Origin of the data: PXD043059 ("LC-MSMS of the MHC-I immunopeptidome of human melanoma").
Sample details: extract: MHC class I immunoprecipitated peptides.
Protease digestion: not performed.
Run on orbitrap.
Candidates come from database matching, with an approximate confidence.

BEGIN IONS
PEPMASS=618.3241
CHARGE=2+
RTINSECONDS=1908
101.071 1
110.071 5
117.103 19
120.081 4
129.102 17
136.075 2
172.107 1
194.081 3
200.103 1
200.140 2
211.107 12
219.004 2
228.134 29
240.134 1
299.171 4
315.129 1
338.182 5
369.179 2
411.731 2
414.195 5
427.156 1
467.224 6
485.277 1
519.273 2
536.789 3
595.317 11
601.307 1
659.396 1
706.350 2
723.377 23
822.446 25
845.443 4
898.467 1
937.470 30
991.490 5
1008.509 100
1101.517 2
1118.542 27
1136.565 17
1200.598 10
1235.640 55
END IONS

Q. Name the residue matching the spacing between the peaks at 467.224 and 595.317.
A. The match is lysine (K): gap 128.093, residue mass 128.095.

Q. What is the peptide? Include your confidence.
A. VQADVQKERY
Reliability: very high
Also possible: none

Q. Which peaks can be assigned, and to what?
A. imm. Q (101.071); imm. Y (136.075); int. QA-CO (172.107); int. QA (200.103); a2 (200.140); b2-NH3 (211.107); b2 (228.134); b3 (299.171); int. QAD (315.129); y2 (338.182); y6^2 (411.731); b4 (414.195); y3 (467.224); b9-NH3^2 (519.273); y4 (595.317); y5-NH3 (706.350); y5 (723.377); y6 (822.446); b8 (898.467); y7 (937.470); y8-NH3 (991.490); y8 (1008.509); y9 (1136.565); p (1235.640)